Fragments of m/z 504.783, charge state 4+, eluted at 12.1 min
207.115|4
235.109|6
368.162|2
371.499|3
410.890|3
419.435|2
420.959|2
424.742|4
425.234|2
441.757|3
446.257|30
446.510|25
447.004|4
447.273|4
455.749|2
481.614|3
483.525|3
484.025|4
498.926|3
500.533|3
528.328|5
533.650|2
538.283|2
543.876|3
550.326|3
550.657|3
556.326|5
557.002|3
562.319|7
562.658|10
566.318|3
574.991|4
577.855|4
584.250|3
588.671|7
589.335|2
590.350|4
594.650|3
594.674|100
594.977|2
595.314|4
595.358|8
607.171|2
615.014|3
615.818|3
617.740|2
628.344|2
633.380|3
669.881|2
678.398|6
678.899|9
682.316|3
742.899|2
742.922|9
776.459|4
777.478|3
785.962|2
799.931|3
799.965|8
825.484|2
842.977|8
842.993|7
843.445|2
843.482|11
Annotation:
mz,ion
207.115,a2
235.109,b2
446.257,y15++++
446.510,y15++++ 13C
500.533,prec-NH3++++
528.328,y8++
562.319,y14+++
562.658,y14+++ 13C
577.855,y9++
594.674,y15+++
669.881,y11-NH3++
678.398,y11++
678.899,y11++ 13C
742.922,y12++
799.931,b14++
842.977,y14++
843.482,y14++ 13C
Best candidate: SFPSLENSVKPRKQRKD
Chance of being right: 0.90
Modifications: none
Bonds covered: 7 of 16
Organism: Mus musculus
Measured neutral mass: 2015.103 Da
Residues the ladder does not order: S1-F2, S4-L5, N7-S8, K10-Q14, R15-D17

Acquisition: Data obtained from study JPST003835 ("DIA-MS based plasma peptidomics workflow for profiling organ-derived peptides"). Origin (species): Mus musculus. Sample details: material: liver; extract: endogenous peptide extract. The peptides were analyzed without enzymatic digestion. Run on timsTOF HT.